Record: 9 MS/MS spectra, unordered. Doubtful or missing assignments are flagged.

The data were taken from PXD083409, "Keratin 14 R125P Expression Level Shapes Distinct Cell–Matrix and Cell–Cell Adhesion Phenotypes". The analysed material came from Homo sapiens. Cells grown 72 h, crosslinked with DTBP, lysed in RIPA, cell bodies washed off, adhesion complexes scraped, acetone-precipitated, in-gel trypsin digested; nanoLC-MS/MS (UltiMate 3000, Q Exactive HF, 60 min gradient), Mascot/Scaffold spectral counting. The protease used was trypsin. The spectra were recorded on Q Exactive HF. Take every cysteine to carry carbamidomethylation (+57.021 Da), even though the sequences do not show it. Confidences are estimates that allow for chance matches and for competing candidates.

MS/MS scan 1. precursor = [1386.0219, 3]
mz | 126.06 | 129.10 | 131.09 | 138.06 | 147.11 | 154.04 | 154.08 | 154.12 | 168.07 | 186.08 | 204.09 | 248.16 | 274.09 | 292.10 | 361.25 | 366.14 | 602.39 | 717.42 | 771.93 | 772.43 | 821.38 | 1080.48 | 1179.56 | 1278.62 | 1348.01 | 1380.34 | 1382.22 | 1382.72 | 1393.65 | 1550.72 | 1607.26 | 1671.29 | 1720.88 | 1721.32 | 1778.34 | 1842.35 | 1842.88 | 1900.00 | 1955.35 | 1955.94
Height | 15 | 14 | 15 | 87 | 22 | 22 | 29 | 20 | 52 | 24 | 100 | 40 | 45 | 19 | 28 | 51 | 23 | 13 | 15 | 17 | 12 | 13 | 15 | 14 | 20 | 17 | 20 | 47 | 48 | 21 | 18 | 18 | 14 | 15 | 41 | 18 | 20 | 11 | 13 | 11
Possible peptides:
- DASRDYIGMAVVDGQLTCVYNLGDREAELQVDQILTK (0.90)
Molecular formula: C177H287N49O62S2
Matched intensity: 34%
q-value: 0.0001
Protein match: Laminin subunit alpha-3 (LAMA3, Q16787)
Organism: Homo sapiens
Order not shown by the fragments: D1-I7, G8-A10, G14-D24, R25-V31, Q33-I34
Fragment ions: 147.11 y1, 248.16 y2, 361.25 y3, 602.39 y5, 717.42 y6, 771.93 y13^2, 1382.22 y24^2, 821.38 b7, 1080.48 b10, 1179.56 b11, 1278.62 b12, 1393.65 b13, 129.10 y1-18, 1380.34 precursor-17^3, 772.43 y13^2 13C, 1382.72 y24^2 13C

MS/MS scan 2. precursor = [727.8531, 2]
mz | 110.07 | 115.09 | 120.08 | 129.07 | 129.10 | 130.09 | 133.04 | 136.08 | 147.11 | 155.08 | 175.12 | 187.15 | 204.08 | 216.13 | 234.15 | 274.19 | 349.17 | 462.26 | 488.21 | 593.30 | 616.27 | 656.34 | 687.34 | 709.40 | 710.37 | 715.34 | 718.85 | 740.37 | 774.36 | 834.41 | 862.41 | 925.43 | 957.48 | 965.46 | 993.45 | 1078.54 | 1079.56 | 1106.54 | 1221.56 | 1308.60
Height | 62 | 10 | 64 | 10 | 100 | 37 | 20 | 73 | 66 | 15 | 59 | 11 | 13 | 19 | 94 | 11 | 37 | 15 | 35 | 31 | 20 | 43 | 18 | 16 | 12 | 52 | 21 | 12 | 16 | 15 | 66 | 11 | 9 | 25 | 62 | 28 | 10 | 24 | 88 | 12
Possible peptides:
- RSEDQVFMIDSK (0.99)
Molecular formula: C61H99N17O22S
Matched intensity: 70%
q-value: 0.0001
Protein match: Semaphorin-3C (SEMA3C, Q99985)
Organism: Homo sapiens
Order not shown by the fragments: R1-D4
Fragment ions: 147.11 y1, 234.15 y2, 349.17 y3, 462.26 y4, 593.30 y5, 740.37 y6, 488.21 b4, 616.27 b5, 715.34 b6, 862.41 b7, 993.45 b8, 1106.54 b9, 1221.56 b10, 1308.60 b11, 129.10 y1-18, 130.09 y1-17, 216.13 y2-18, 687.34 a6, 834.41 a7, 965.46 a8, 1078.54 a9, 718.85 precursor-18^2, 120.08 immonium F

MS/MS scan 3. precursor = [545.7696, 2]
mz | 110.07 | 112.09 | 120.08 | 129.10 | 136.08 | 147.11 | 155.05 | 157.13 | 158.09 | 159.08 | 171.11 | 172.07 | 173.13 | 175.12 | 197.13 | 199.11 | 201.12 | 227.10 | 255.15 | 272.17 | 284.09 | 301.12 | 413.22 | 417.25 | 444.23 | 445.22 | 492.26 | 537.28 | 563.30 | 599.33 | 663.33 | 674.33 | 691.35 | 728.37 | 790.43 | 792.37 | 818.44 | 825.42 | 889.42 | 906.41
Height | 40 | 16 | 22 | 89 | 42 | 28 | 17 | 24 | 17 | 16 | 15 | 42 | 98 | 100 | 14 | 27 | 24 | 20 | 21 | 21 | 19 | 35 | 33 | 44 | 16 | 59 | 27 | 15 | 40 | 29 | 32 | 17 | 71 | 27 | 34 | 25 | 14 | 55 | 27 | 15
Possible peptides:
- GNEVQAGYPR (0.99)
Molecular formula: C46H71N15O16
Matched intensity: 39%
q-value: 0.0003
Protein match: Stromelysin-2 (MMP10, P09238)
Organism: Homo sapiens
Order not shown by the fragments: G1-N2, G7-Y8
Fragment ions: 175.12 y1, 272.17 y2, 492.26 y4, 563.30 y5, 691.35 y6, 790.43 y7, 172.07 b2, 301.12 b3, 158.09 y1-17, 255.15 y2-17, 674.33 y6-17, 155.05 b2-17, 284.09 b3-17, 112.09 immonium R-17, 136.08 immonium Y

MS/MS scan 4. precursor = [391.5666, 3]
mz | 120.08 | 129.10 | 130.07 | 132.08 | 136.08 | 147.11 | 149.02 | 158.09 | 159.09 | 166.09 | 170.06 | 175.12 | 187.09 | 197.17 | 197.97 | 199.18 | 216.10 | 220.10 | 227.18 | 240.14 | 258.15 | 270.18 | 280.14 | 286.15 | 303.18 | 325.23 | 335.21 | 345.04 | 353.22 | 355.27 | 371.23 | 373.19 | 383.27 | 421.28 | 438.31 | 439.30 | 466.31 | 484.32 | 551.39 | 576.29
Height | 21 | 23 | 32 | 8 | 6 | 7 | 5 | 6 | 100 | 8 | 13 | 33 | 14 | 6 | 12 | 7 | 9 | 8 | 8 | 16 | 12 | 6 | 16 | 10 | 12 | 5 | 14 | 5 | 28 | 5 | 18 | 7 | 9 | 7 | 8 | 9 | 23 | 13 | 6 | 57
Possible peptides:
- EKLLLWSQR (0.99)
Molecular formula: C54H89N15O14
Matched intensity: 62%
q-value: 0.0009
Protein match: Plectin (PLEC, Q15149)
Organism: Homo sapiens
Order not shown by the fragments: E1-K2, W6-S7
Fragment ions: 175.12 y1, 303.18 y2, 576.29 y4, 258.15 b2, 371.23 b3, 484.32 b4, 158.09 y1-17, 286.15 y2-17, 373.19 y3-17, 280.14 y4-17^2, 240.14 b2-18, 353.22 b3-18, 466.31 b4-18, 199.18 int. LL-28, 216.10 int. SQ, 227.18 int. LL, 355.27 int. KLL, 159.09 immonium W

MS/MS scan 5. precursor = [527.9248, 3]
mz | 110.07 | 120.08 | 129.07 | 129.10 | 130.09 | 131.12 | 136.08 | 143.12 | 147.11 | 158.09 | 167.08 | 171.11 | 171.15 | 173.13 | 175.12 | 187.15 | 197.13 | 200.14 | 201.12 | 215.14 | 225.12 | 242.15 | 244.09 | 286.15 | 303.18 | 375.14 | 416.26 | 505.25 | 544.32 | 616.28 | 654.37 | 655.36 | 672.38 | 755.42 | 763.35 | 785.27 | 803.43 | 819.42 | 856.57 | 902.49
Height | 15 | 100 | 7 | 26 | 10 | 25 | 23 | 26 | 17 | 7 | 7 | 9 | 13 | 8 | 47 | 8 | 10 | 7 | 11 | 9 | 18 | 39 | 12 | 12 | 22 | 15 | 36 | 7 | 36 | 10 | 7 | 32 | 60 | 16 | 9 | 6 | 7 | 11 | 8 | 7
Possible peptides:
- IQMDQFM[+15.9949]QQLQR (0.98)
Molecular formula: C66H108N20O21S2
Matched intensity: 65%
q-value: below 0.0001
Protein match: Laminin subunit gamma-2 (LAMC2, Q13753)
Organism: Homo sapiens
Order not shown by the fragments: I1-Q2, M3-Q5
Fragment ions: 175.12 y1, 303.18 y2, 416.26 y3, 544.32 y4, 672.38 y5, 819.42 y6, 242.15 b2, 616.28 b5, 763.35 b6, 158.09 y1-17, 286.15 y2-17, 655.36 y5-17, 755.42 y6-64, 902.49 y7-64, 225.12 b2-17, 244.09 int. DQ, 375.14 int. QMD, 120.08 immonium F

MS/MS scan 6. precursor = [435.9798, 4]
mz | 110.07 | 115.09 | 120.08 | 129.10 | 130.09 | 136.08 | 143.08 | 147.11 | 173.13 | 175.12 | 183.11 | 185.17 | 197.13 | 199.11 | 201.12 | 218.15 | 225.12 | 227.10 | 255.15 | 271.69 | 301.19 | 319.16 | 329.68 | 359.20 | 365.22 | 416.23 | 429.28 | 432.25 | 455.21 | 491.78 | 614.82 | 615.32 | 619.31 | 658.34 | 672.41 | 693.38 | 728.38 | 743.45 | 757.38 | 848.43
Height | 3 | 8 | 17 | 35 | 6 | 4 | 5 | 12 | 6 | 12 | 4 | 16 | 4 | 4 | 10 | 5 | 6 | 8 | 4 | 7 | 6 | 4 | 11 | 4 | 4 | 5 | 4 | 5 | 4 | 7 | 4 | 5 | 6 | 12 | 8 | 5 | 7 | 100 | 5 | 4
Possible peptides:
- VEGDMQVPDLDIKGPK (0.90)
Molecular formula: C75H125N19O26S
Matched intensity: 24%
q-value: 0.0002
Protein match: Neuroblast differentiation-associated protein AHNAK (AHNAK, Q09666)
Organism: Homo sapiens
Order not shown by the fragments: V1-G3, D4-V7, P8-D11, G14-P15
Fragment ions: 147.11 y1, 301.19 y3, 429.28 y4, 271.69 y5^2, 491.78 y9^2, 728.38 y13^2, 129.10 y1-18, 130.09 y1-17, 201.12 a2

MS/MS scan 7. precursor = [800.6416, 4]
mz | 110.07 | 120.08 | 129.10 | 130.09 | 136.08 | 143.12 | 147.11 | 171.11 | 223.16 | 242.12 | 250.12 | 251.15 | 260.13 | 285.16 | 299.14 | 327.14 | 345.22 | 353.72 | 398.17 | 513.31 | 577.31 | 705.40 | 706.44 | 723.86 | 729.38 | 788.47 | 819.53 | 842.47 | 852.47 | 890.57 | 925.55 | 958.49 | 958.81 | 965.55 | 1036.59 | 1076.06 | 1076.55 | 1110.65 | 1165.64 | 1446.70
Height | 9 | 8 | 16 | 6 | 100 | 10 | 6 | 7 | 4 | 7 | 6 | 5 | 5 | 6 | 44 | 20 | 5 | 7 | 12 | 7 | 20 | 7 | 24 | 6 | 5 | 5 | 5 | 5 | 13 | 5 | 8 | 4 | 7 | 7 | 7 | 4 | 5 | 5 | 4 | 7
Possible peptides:
- YYAVNYPLRDGIDDESYEAIFKPVM[+15.9949]SK (0.90)
Molecular formula: C146H215N33O46S
Matched intensity: 69%
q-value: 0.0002
Protein match: Histone deacetylase 1 (HDAC1, Q13547)
Organism: Homo sapiens
Order not shown by the fragments: V4-Y17, P23-S26
Fragment ions: 147.11 y1, 577.31 y5, 705.40 y6, 852.47 y7, 965.55 y8, 1036.59 y9, 1165.64 y10, 958.49 y25^3, 327.14 b2, 398.17 b3, 129.10 y1-18, 130.09 y1-17, 513.31 y5-64, 788.47 y7-64, 299.14 a2, 143.12 int. AV-28, 171.11 int. AV, 285.16 int. AVN, 120.08 immonium F, 136.08 immonium Y

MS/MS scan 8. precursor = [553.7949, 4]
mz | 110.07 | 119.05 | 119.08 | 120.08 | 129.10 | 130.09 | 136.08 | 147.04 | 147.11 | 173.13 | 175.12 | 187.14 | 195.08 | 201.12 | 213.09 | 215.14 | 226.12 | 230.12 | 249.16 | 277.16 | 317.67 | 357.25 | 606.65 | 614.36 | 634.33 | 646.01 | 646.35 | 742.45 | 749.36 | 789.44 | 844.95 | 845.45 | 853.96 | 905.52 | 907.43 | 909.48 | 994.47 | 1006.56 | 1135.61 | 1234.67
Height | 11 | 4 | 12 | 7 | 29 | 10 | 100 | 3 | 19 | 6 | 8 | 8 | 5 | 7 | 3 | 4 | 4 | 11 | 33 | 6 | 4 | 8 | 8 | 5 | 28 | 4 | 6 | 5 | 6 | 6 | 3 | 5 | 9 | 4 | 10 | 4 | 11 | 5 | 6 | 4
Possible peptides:
- YLTQETNKVETYKEQPLK (0.99)
Molecular formula: C99H158N24O33
Matched intensity: 69%
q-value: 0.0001
Protein match: Parathyroid hormone-related protein (PTHLH, P12272)
Organism: Homo sapiens
Order not shown by the fragments: Y1-L2, T3-Q4, T6-K8, E14-Q15, P16-L17
Fragment ions: 147.11 y1, 357.25 y3, 614.36 y5, 742.45 y6, 905.52 y7, 1006.56 y8, 1135.61 y9, 1234.67 y10, 789.44 y13^2, 853.96 y14^2, 646.01 y16^3, 277.16 b2, 129.10 y1-18, 130.09 y1-17, 844.95 y14-18^2, 845.45 y14-17^2, 909.48 y15-17^2, 249.16 a2, 187.14 int. LT-28, 215.14 int. LT, 226.12 int. QP, 230.12 int. TQ, 136.08 immonium Y, 646.35 y16^3 13C

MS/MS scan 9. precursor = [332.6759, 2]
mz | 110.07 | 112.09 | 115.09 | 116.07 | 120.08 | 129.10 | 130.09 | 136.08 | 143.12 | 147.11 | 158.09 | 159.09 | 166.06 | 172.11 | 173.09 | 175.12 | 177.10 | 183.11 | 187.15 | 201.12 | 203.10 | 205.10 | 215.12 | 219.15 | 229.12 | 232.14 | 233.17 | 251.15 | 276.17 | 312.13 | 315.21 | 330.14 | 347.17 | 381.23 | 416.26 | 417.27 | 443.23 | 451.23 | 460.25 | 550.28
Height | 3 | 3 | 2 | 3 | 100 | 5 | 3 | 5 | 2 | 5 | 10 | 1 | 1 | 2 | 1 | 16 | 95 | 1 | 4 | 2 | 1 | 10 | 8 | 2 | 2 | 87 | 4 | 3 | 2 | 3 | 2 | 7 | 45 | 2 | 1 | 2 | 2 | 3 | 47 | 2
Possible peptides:
- FGGGQAK (0.40)
Fragment ions: 147.11 y1, 460.25 y5, 205.10 b2, 129.10 y1-18, 130.09 y1-17, 201.12 y2-17, 443.23 y5-17, 177.10 a2, 120.08 immonium F